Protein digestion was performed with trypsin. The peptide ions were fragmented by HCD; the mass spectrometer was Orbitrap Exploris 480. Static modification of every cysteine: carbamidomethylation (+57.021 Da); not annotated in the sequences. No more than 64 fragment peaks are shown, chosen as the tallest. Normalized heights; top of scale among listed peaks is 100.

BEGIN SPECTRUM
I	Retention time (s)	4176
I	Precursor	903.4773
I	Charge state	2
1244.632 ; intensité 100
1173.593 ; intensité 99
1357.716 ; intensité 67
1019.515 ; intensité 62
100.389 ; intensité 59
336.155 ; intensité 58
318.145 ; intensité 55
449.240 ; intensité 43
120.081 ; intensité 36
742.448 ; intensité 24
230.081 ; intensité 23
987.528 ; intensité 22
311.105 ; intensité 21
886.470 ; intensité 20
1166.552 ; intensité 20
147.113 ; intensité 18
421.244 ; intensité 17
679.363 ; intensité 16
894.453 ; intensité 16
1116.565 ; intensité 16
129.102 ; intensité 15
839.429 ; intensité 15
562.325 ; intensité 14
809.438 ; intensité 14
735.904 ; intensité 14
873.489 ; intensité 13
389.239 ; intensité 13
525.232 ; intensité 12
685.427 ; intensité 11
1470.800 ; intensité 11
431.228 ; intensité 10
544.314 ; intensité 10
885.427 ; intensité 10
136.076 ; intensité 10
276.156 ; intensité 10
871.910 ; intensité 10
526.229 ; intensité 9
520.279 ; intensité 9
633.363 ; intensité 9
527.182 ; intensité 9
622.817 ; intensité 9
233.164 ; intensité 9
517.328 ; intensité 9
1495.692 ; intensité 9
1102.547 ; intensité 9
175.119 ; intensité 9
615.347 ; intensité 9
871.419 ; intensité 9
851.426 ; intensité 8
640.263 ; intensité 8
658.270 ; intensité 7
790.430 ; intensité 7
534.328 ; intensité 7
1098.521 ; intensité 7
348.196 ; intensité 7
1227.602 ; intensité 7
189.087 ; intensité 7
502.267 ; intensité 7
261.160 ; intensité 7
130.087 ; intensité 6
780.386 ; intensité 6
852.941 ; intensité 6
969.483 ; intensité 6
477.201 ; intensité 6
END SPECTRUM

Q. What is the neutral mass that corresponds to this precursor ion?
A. Mass (neutral) 1804.940 Da, computed as (m/z − 1.00728) × 2.

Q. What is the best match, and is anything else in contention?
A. {"TSFILAGENMGPAKLEK": "confident"}

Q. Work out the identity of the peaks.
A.
147.113 → y1
276.156 → y2
389.239 → y3
685.427 → y6
742.448 → y7
873.489 → y8
987.528 → y9
1116.565 → y10
1173.593 → y11
1244.632 → y12
622.817 → y12^2+
1357.716 → y13
679.363 → y13^2+
1470.800 → y14
735.904 → y14^2+
809.438 → y15^2+
189.087 → b2
336.155 → b3
449.240 → b4
562.325 → b5
633.363 → b6
129.102 → y1-H2O
130.087 → y1-NH3
1227.602 → y12-NH3
318.145 → b3-H2O
431.228 → b4-H2O
544.314 → b5-H2O
615.347 → b6-H2O
421.244 → a4
534.328 → a5
233.164 → internal FI-CO
261.160 → internal FI
120.081 → immonium F

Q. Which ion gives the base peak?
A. mz=1244.632; ion=y12; description=the last 12 residues (AGENMGPAKLEK), charge 1+

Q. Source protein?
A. DNA ligase (ligA, A0A139KQI5, Bacteroides intestinalis), residues 659 to 675.

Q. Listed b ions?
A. b2, b3, b4, b5 and b6.

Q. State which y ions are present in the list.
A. y1, y2, y3, y6, y7, y8, y9, y10, y11, y12, y13, y14 and y15.